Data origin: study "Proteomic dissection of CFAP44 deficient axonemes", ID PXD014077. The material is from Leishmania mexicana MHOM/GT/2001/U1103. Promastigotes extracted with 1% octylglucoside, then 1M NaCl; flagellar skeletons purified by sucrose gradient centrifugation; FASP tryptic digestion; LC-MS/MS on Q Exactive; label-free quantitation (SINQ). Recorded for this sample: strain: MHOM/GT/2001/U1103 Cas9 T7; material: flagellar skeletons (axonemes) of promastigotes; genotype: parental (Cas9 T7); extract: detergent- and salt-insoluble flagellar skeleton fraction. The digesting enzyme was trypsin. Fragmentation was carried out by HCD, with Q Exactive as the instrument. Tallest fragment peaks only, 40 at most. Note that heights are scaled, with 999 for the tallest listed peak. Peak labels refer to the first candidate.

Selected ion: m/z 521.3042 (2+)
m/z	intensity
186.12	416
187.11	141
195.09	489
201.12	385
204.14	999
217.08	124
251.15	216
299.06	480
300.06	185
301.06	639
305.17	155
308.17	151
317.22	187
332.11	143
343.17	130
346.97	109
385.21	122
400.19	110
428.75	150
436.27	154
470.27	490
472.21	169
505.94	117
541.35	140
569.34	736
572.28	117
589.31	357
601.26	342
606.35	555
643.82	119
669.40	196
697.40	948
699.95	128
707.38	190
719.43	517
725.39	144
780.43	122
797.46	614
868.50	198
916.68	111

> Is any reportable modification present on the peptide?
No, none.

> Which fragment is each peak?
204.14 -> y2 +GK | 317.22 -> y3 +L | 606.35 -> y6 +STT | 719.43 -> y7 +L | 428.75 -> y8^2 +H | 186.12 -> b2 +KG | 436.27 -> b4 +HL | 725.39 -> b7 +STT | 187.11 -> y2-NH3 | 305.17 -> b3-H2O | 707.38 -> b7-H2O | 697.40 -> a7 | 308.17 -> int GHL

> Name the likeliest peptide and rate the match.
#1 KGHLSTTLGK	secure, 99%
Likely also present: RADEETLRGTGGAAR, charge 3, m/z 520.60; its peaks: 343.17 -> b3 | 472.21 -> b4 | 589.31 -> y7 | 601.26 -> b5